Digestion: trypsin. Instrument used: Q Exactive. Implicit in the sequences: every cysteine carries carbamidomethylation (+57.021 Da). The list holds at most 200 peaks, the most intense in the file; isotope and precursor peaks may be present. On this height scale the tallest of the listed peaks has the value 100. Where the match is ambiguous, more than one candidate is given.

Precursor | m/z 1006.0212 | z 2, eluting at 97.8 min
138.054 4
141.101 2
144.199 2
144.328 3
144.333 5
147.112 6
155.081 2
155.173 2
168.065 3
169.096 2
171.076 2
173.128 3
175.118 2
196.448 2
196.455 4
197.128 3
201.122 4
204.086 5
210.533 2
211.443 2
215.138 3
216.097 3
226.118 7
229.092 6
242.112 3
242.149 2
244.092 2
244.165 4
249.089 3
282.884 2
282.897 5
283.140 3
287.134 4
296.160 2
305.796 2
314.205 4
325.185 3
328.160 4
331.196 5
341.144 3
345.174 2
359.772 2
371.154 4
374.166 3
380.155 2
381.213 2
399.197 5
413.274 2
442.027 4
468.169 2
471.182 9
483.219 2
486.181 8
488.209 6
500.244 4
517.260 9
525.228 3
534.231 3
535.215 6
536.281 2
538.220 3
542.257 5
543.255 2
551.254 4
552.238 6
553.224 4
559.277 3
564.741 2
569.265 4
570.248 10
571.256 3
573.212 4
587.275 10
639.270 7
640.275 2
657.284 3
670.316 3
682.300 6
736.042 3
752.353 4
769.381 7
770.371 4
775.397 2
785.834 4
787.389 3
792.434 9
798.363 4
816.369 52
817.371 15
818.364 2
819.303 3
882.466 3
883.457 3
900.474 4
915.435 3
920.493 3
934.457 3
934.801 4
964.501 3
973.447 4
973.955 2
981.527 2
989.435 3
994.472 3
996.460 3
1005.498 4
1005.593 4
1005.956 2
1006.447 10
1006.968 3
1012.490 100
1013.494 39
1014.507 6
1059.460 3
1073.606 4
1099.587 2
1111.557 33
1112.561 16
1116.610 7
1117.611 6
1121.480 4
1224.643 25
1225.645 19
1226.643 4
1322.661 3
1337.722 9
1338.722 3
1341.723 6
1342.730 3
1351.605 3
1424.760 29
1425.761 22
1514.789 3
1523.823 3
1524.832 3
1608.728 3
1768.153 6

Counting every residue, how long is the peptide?
20 residues in total.

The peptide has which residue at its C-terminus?
Lysine, symbol K.

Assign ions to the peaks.
147.112: y1 +K
244.165: y2 +P
331.196: y3 +S
517.260: y5 +AD
816.369: y8 +PSD
915.435: y9 +V
1012.490: y10 +P
1111.557: y11 +V
1224.643: y12 +L
1337.722: y13 +I
1424.760: y14 +S
1523.823: y15 +V
374.166: b4
488.209: b5 +N
587.275: b6 +V
787.389: b8 +SI
900.474: b9 +L
798.363: y8-18
994.472: y10-18
171.076: b2-18
242.112: b3-18
471.182: b5-17
569.265: b6-18
570.248: b6-17
657.284: b7-17
769.381: b8-18
770.371: b8-17
882.466: b9-18
981.527: b10-18
559.277: a6
173.128: internal SI-28
197.128: internal VP
201.122: internal SI
229.092: internal NN
287.134: internal TAN
314.205: internal SIL
328.160: internal NNV
371.154: internal PSDA
381.213: internal PVPS
399.197: internal ANNV
413.274: internal VSIL
486.181: internal PSDAD
573.212: internal PSDADS
571.256: b6-17 iso1
817.371: y8 iso1
1013.494: y10 iso1
1112.561: y11 iso1
1225.645: y12 iso1
1226.643: y12 iso2
1338.722: y13 iso1
1425.761: y14 iso1
1524.832: y15 iso1

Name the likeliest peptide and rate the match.
STANNVSILVPVPSDADSPK
Chance of being right: 99%
Close rivals: none close

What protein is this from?
Adaptor related protein complex 1 subunit mu 3 (ap1m3, A0A671XR26), residues 322 to 341.

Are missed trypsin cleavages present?
No.

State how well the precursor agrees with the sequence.
theoretical_mz=1006.0208; error=+0.4 ppm.

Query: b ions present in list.
b4, b5, b6, b8 and b9.